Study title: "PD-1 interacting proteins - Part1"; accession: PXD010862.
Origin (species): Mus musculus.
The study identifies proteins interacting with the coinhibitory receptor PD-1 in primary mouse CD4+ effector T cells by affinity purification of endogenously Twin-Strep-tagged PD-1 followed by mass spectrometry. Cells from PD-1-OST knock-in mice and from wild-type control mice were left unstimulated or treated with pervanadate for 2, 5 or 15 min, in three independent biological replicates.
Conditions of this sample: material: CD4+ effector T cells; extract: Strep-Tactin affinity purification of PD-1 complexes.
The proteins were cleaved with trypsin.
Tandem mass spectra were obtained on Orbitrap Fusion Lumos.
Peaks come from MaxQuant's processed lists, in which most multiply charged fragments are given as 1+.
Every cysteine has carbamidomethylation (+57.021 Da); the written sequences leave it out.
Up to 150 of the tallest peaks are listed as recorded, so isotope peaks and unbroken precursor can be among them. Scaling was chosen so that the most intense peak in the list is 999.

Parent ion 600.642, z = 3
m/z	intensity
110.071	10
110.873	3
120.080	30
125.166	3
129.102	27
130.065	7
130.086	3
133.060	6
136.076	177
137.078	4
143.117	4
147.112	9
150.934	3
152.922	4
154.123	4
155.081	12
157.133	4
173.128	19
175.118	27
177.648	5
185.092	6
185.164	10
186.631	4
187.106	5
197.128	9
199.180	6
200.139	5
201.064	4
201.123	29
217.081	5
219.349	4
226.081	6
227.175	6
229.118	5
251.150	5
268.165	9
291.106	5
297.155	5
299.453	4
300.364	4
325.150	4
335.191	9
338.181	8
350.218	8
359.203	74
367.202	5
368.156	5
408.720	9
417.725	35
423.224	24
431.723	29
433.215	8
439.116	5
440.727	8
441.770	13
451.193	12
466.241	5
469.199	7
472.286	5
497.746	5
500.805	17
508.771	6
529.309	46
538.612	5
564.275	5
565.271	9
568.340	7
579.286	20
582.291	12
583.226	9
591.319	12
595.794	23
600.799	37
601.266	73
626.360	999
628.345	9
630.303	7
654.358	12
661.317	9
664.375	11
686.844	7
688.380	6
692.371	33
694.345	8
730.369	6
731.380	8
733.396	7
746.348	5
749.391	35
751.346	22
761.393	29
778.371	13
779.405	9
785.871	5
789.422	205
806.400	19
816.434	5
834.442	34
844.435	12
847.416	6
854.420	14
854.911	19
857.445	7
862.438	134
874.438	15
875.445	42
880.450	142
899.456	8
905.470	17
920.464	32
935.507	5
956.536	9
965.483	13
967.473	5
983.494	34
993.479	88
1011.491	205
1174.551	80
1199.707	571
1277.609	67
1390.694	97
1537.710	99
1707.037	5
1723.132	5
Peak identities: y(1) +R at 175.118, y(3) +PS at 359.203, y(4) +L at 472.286, y(5) +G at 529.309, y(6) +P at 626.360, y(7) +Y at 789.422, y(8) +M at 920.464, b(2) +HI at 251.150, b(3) +V at 350.218, b(7) at 692.371, b(8) +S at 779.405, b(9) +T at 880.450, b(9)++ at 440.727, b(10) +M at 1011.491, b(11) +Y at 1174.551, b(8)-H2O at 761.393, b(9)-H2O at 862.438, b(9)-H2O++ at 431.723, b(10)-H2O at 993.479, a(7) at 664.375, a(10) at 983.494, internal-PG at 155.081, internal-PS at 185.092, internal-LS[Formyl]-CO at 201.123, internal-LS[Formyl] at 229.118, internal-PGL at 268.165, imm H at 110.071, imm Y at 136.076, imm Y 13C at 137.078
Best match: HIVLS[Formyl]GGSTMYPGLPSR - less likely, 20% / HIVLSGGS[Formyl]TMYPGLPSR - less likely, 15% / anything else - more likely than not, 65%
Same sequence; the site is what is uncertain.